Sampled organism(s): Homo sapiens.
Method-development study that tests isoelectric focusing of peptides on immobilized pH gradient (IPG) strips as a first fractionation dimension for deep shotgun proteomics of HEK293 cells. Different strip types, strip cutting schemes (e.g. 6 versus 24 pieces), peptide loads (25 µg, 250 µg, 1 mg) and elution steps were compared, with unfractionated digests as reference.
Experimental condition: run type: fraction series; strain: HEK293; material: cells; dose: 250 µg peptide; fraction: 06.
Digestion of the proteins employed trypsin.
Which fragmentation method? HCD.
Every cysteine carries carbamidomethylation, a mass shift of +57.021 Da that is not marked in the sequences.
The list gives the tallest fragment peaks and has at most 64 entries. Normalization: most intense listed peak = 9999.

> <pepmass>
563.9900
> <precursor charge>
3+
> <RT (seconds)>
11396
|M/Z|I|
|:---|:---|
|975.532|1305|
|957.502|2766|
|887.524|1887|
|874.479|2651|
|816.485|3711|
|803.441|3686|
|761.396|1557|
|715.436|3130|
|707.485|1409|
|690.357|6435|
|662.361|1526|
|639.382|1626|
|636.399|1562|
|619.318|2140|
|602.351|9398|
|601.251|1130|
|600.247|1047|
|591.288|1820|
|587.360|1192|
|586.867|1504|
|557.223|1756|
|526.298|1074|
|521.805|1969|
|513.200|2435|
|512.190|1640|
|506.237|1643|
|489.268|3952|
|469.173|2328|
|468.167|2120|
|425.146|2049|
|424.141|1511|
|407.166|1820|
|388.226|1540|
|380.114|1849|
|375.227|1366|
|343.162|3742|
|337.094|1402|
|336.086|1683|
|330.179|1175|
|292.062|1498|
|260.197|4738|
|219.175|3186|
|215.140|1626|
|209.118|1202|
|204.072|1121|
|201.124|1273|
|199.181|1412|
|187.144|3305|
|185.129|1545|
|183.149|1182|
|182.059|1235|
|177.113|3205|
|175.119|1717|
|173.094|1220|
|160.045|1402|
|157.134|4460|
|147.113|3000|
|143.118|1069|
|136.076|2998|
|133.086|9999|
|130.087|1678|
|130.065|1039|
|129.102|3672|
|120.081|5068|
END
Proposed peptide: AIGPHDVLATLLNN[Deamidated]LK
Chance of being right: 0.95
Formula: C76H128N20O23; Precursor error: +1.2 ppm; Matched intensity: 43%; Bonds covered: 11 of 15; Protein match: Splicing factor 3B subunit 1 (SF3B1, O75533); Residues: 1087-1102; Protein's organism: Homo sapiens
Peak labels:
- 129.10: y1-H2O
- 130.09: y1-NH3
- 147.11: y1
- 157.13: a2
- 185.13: b2
- 260.20: y2
- 343.16: internal LNN[Deamidated]
- 375.23: y3
- 407.17: internal GPHD
- 489.27: y4
- 591.29: b6
- 602.35: y5
- 662.36: a7
- 690.36: b7
- 715.44: y6
- 803.44: b8
- 816.49: y7
- 874.48: b9
- 887.52: y8
- 975.53: b10